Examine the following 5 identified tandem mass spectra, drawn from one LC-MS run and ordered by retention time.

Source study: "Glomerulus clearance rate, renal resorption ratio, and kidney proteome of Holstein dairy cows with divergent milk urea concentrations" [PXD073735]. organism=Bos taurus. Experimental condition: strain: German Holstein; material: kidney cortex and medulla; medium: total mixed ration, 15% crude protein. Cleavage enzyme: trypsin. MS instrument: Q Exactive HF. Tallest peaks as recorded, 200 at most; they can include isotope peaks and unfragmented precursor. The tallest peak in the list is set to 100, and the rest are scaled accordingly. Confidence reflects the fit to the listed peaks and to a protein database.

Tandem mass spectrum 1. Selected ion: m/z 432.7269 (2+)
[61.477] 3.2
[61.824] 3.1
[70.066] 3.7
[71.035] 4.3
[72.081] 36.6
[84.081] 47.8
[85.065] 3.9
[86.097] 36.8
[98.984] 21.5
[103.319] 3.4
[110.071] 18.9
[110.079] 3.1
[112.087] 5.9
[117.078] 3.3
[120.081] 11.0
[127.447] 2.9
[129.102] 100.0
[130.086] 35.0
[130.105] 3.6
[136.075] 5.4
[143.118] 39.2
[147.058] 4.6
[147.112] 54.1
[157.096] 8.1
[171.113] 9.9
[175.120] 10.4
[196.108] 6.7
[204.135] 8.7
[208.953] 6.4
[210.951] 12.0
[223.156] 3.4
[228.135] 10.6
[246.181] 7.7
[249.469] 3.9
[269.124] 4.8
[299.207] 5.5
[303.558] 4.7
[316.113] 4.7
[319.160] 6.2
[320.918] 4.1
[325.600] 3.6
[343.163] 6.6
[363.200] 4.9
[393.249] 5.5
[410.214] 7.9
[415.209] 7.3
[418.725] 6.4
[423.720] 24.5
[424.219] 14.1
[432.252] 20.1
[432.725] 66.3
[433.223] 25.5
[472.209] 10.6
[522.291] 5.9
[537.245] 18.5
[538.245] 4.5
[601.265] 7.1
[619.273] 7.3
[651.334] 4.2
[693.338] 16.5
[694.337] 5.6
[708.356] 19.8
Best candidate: [+27.9949]-KGEEFVK (probable, 90%)
Explained peaks:
- imm(V), 72.081
- imm(K-NH3), 84.081
- imm(F), 120.081
- a(1), 129.102
- y(1)-NH3, 130.086
- a(1) 13C, 130.105
- y(1), 147.112
- b(1), 157.096
- b(2)-H2O, 196.108
- y(2), 246.181
- internal-GEE, 316.113
- b(3), 343.163
- y(3), 393.249
- precursor-H2O^2, 423.720
- precursor-H2O^2 13C, 424.219
- precursor^2, 432.725
- precursor^2 13C, 433.223
- y(4), 522.291
- b(5)-H2O, 601.265
- b(5), 619.273
- y(5), 651.334
- y(6), 708.356

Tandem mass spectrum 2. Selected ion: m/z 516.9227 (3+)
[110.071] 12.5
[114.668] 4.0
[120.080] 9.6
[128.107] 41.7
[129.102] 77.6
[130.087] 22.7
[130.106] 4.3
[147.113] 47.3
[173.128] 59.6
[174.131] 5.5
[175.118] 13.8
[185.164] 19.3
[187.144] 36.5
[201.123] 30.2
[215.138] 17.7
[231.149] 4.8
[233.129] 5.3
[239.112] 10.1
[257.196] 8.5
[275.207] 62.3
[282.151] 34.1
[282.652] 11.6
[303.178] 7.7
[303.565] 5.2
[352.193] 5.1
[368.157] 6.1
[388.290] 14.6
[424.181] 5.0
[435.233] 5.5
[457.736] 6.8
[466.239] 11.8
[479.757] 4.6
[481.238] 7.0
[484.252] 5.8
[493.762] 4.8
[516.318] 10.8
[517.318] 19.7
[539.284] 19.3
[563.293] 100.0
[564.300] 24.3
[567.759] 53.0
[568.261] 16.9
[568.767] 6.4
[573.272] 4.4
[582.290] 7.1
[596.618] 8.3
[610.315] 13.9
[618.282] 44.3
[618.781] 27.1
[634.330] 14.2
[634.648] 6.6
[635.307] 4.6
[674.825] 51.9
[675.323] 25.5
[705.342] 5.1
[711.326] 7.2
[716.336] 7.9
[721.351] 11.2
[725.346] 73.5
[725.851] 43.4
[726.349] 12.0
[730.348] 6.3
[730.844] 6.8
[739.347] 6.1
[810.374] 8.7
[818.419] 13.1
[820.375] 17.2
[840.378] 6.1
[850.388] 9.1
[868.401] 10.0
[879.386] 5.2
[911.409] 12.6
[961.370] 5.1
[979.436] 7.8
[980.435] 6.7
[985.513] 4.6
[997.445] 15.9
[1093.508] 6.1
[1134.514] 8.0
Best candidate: VTLTHEEEAC[+47.9847]LKK (probable, 90%)
Explained peaks:
- imm(H), 110.071
- y(1)-H2O, 129.102
- y(1)-NH3, 130.087
- y(1)-H2O 13C, 130.106
- y(1), 147.113
- a(2), 173.128
- a(2) 13C, 174.131
- internal-TL-CO, 187.144
- b(2), 201.123
- internal-TL, 215.138
- internal-TH, 239.112
- y(2)-H2O, 257.196
- y(2), 275.207
- internal-THE, 368.157
- y(3), 388.290
- internal-LTHE, 481.238
- y(4), 539.284
- y(9)^2, 567.759
- y(9)^2 13C, 568.261
- y(9)^2 13C2, 568.767
- y(5), 610.315
- y(10)^2, 618.282
- y(10)^2 13C, 618.781
- y(11)^2, 674.825
- y(11)^2 13C, 675.323
- y(12)-H2O^2, 716.336
- y(6)-H2O, 721.351
- y(12)^2, 725.346
- y(12)^2 13C, 725.851
- y(12)^2 13C2, 726.349
- y(7)-H2O, 850.388
- y(7), 868.401
- y(8)-H2O, 979.436
- y(8)-H2O 13C, 980.435
- y(8), 997.445
- y(9), 1134.514

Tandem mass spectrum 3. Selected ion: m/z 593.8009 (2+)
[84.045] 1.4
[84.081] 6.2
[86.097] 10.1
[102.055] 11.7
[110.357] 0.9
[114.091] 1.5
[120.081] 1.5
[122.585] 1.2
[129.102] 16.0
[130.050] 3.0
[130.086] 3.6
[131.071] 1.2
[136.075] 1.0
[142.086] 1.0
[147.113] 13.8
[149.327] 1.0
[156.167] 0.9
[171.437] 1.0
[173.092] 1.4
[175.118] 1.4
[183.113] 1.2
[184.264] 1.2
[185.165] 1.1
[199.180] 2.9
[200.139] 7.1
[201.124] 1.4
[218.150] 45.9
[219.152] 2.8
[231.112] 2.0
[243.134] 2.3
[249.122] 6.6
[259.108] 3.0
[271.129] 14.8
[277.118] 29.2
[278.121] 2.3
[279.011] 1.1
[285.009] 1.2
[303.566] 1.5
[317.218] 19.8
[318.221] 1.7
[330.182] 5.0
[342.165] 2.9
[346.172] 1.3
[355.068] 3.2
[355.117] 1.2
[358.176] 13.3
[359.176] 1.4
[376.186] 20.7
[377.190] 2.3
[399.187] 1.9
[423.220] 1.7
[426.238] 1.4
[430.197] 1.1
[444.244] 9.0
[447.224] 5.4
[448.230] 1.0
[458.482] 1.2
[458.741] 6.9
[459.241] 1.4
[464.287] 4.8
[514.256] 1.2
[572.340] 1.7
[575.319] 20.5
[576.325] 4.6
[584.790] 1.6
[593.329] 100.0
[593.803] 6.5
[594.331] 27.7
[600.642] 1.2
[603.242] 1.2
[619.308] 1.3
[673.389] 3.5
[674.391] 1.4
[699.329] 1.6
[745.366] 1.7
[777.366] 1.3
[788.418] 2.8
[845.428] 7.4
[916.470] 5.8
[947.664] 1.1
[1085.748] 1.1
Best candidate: [+27.9949]-LEAGDTKPEAK (probable, 90%)
Explained peaks:
- imm(E-H2O), 84.045
- imm(K-NH3), 84.081
- imm(L/I), 86.097
- imm(E), 102.055
- a(1), 114.091
- y(1)-H2O, 129.102
- y(1)-NH3, 130.086
- b(1), 142.086
- y(1), 147.113
- y(2)-H2O, 200.139
- y(2)-NH3, 201.124
- y(2), 218.150
- y(2) 13C, 219.152
- a(2), 243.134
- b(2), 271.129
- b(3), 342.165
- b(4), 399.187
- y(8)^2, 423.220
- y(4)-H2O, 426.238
- y(4), 444.244
- y(9)^2, 458.741
- y(9)^2 13C, 459.241
- y(10)-H2O^2, 514.256
- y(5), 572.340
- precursor-H2O^2, 584.790
- precursor^2, 593.803
- y(6), 673.389
- y(6) 13C, 674.391
- y(7), 788.418
- y(8), 845.428
- y(9), 916.470

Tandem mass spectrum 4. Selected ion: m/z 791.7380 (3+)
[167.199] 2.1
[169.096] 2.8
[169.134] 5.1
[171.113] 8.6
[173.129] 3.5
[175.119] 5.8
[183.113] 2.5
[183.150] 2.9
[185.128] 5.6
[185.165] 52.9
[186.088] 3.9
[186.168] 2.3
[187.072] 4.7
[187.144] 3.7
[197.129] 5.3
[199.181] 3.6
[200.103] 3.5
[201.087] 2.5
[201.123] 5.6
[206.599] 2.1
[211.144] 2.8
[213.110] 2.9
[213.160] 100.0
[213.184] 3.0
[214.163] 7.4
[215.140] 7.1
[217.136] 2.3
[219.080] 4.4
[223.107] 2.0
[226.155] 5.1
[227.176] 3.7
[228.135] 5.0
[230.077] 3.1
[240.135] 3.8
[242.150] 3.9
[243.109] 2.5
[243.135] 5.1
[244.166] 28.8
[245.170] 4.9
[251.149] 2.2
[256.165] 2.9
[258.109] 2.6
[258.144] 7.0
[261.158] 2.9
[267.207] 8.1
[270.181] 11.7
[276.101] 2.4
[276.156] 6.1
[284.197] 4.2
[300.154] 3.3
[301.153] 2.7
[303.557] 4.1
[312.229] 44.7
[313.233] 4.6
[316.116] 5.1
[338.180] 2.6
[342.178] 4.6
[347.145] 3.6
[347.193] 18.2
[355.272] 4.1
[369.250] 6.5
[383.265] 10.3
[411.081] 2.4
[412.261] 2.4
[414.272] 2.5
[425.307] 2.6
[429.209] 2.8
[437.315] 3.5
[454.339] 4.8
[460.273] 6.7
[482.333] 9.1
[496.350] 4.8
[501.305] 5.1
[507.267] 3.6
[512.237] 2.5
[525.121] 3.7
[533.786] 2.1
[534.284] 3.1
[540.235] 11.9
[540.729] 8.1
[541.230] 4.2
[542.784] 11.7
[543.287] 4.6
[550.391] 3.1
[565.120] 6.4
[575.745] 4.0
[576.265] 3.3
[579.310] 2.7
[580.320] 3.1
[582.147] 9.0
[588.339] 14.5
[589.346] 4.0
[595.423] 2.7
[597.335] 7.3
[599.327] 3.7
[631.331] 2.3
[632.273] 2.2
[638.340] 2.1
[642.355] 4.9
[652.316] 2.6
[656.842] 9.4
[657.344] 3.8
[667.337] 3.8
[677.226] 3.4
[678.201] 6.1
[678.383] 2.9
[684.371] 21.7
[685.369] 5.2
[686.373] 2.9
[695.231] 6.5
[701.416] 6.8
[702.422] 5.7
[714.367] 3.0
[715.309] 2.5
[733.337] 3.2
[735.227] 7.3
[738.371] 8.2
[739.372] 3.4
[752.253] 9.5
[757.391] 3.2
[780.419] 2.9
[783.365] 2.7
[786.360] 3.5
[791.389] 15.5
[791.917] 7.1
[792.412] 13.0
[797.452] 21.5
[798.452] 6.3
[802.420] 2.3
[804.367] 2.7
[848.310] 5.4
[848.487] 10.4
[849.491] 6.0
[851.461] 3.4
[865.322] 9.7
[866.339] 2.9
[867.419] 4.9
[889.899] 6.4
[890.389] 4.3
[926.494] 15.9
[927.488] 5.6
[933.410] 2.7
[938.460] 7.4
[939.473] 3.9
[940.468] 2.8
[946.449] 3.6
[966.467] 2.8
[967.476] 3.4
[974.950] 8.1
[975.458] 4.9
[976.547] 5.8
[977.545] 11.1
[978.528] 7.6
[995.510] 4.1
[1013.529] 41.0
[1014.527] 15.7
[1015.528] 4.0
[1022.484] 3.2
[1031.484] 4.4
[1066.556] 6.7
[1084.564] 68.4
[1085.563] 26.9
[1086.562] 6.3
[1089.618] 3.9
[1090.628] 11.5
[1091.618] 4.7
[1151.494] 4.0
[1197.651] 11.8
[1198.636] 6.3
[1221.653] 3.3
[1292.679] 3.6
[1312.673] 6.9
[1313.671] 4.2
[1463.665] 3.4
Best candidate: VLVIGLGNSGC[+47.9847]DIASELSHIAEK (probable, 90%)
Explained peaks:
- internal-IG, 171.113
- internal-LS-CO, 173.129
- internal-LS-H2O, 183.113
- internal-IA, 185.128
- a(2), 185.165
- a(2) 13C, 186.168
- internal-AE, 201.087
- internal-LS, 201.123
- b(2), 213.160
- b(2) 13C, 214.163
- internal-EL-CO, 215.140
- internal-GLG, 228.135
- internal-EL, 243.135
- internal-HI, 251.149
- y(2)-H2O, 258.144
- internal-VIG, 270.181
- y(2), 276.156
- internal-IGL, 284.197
- internal-DIA, 300.154
- b(3), 312.229
- b(3) 13C, 313.233
- internal-LSH, 338.180
- internal-GLGN, 342.178
- y(3), 347.193
- internal-LVIG, 383.265
- internal-SGC[+47.9847]D, 411.081
- b(4), 425.307
- a(5), 454.339
- y(4), 460.273
- b(5), 482.333
- y(9)^2, 507.267
- y(10)-H2O^2, 533.786
- y(10)^2, 542.784
- y(10)^2 13C, 543.287
- b(6), 595.423
- y(5), 597.335
- y(11)^2, 599.327
- y(12)^2, 656.842
- y(12)^2 13C, 657.344
- y(6)-NH3, 667.337
- y(6), 684.371
- y(6) 13C, 685.369
- y(6) 13C2, 686.373
- y(7)-NH3, 780.419
- y(7), 797.452
- y(7) 13C, 798.452
- y(15)^2, 804.367
- y(17)^2, 889.899
- y(8), 926.494
- y(18)^2, 946.449
- y(19)^2, 974.950
- y(19)^2 13C, 975.458
- y(9)-H2O, 995.510
- y(9), 1013.529
- y(9) 13C, 1014.527
- y(9) 13C2, 1015.528
- y(20)-H2O^2, 1022.484
- y(20)^2, 1031.484
- y(10)-H2O, 1066.556
- y(10), 1084.564
- y(10) 13C, 1085.563
- y(10) 13C2, 1086.562
- y(11), 1197.651
- y(12), 1312.673
- y(12) 13C, 1313.671
- y(13), 1463.665

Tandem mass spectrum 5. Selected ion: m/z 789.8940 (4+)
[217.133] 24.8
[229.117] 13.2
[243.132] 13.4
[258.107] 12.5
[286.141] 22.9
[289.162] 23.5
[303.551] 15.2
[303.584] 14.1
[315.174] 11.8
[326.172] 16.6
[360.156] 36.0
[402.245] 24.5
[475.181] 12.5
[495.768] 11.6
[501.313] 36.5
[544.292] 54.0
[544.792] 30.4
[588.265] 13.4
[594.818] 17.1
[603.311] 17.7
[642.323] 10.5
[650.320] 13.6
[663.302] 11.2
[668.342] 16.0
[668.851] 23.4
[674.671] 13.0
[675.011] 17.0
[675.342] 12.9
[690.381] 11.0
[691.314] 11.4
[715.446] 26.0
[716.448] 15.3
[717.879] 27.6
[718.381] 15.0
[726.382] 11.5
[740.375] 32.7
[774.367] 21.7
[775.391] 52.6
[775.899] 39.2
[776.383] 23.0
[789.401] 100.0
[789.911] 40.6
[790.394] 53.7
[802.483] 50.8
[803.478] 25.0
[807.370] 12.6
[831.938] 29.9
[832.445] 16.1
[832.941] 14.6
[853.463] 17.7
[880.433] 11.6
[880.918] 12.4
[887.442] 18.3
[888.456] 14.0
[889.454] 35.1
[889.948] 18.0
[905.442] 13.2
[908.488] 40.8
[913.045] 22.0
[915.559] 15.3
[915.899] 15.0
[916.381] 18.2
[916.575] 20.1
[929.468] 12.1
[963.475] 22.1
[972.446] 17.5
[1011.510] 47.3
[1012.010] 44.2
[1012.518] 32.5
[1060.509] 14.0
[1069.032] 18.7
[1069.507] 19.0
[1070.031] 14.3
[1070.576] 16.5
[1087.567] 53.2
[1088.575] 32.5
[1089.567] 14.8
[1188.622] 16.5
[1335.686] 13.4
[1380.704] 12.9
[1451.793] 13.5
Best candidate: VADYLETLIDPFDLDVFTPHLHSNLNR isolated at M+2 (probable, 90%)
Explained peaks:
- internal-ID, 229.117
- internal-LE, 243.132
- b(3), 286.141
- y(2), 289.162
- internal-IDP, 326.172
- internal-DPF, 360.156
- y(3), 402.245
- internal-DPFD, 475.181
- y(8)^2, 495.768
- y(9)^2, 544.292
- y(9)^2 13C, 544.792
- internal-PFDLD, 588.265
- y(10)^2, 594.818
- y(5), 603.311
- y(16)^3, 642.323
- y(11)^2, 668.342
- y(17)^3, 674.671
- y(17)^3 13C, 675.011
- y(17)^3 13C2, 675.342
- y(12)^2, 717.879
- y(12)^2 13C, 718.381
- y(6), 740.375
- b(7)-H2O, 774.367
- y(13)^2, 775.391
- y(13)^2 13C, 775.899
- precursor^4, 789.401
- y(14)^2, 831.938
- y(14)^2 13C, 832.445
- y(14)^2 13C2, 832.941
- y(7), 853.463
- b(23)^3, 880.433
- b(8)-H2O, 887.442
- y(15)^2, 889.454
- b(8), 905.442
- y(17)^2, 1011.510
- y(17)^2 13C, 1012.010
- y(17)^2 13C2, 1012.518
- y(18)-NH3^2, 1060.509
- y(18)^2, 1069.032
- y(9), 1087.567
- y(9) 13C, 1088.575
- y(10), 1188.622
- y(11), 1335.686